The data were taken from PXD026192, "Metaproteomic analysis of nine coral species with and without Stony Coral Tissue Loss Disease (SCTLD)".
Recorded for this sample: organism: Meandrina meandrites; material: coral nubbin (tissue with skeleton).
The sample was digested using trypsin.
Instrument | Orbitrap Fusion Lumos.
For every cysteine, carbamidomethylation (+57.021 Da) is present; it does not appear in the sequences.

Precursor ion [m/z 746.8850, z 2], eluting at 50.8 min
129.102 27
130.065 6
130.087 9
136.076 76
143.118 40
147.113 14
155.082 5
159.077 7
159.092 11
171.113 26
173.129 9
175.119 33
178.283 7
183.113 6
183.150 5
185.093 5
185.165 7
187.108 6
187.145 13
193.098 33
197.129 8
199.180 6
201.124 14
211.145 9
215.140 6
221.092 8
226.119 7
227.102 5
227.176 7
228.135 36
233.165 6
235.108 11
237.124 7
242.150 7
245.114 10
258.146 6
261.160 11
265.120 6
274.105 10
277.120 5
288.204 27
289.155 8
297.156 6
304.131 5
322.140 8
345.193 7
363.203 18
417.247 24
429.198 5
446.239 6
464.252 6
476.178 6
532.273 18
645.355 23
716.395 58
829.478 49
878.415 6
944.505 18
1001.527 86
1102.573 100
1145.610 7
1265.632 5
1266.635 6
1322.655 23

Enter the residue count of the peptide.
14 residues long.

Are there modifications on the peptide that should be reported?
No modifications to list.

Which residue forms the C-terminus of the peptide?
Arginine, R.

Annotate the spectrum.
175.12 (y1 +R), 288.20 (y2 +I), 417.25 (y3 +E), 532.27 (y4 +D), 645.36 (y5 +L), 716.40 (y6 +A), 829.48 (y7 +I), 944.51 (y8 +D), 1001.53 (y9 +G), 1102.57 (y10 +T), 1265.63 (y11 +Y), 1322.66 (y12 +G), 171.11 (b2 +GI), 228.14 (b3 +G), 143.12 (a2), 159.08 (internal TG), 193.10 (internal GY-CO), 221.09 (internal GY), 237.12 (internal YT-CO), 265.12 (internal YT), 274.11 (internal TGD), 304.13 (internal GYT-H2O), 322.14 (internal GYT), 429.20 (internal ALDE), 136.08 (imm Y), 1266.64 (y11 M+1)

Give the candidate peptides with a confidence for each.
GIGYTGDIALDEIR
Reliability: almost certain, 99%